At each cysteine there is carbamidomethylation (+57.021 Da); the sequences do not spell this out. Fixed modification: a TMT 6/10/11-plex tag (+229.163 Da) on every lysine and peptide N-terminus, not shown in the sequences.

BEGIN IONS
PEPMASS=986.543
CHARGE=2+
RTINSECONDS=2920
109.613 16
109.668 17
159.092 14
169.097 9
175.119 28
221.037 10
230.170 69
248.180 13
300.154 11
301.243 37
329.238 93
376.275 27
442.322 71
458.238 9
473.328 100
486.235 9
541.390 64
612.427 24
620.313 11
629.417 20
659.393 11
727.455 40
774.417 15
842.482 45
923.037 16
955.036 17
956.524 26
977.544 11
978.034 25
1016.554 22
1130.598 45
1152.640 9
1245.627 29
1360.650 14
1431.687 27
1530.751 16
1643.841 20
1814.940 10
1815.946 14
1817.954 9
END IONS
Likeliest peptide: VLVADDNPVSLTLACR (99%)
Chemical formula: C82[13C]4H147N22[15N]O27S
Calculated mass: 1971.0662 Da
Backbone bonds with an ion: 10 of 15
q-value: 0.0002
From protein: Sensory/regulatory protein RpfC (DQK91_20235, A0A6P1ZCD9)
Protein positions: 407-422
Neutral mass: 1971.071 Da
Fragment assignments: 329.24 [b1] | 442.32 [b2] | 230.17 [tag ion] | 541.39 [b3] | 1130.60 [y10] | 842.48 [b6] | 727.46 [b5] | 301.24 [a1] | 1245.63 [y11] | 175.12 [y1] | 1431.69 [y13] | 956.52 [b7] | 978.03 [precursor-NH3 2+] | 612.43 [b4] | 1016.55 [y9] | 1643.84 [y15] | 1530.75 [y14] | 1360.65 [y12] | 620.31 [y5] | 1152.64 [b9]

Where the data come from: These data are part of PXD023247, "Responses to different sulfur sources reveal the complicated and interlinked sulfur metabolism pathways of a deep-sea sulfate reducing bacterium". Species of origin: Oceanidesulfovibrio marinus. Protease for the digest: trypsin. Setup: Q Exactive Plus, HCD.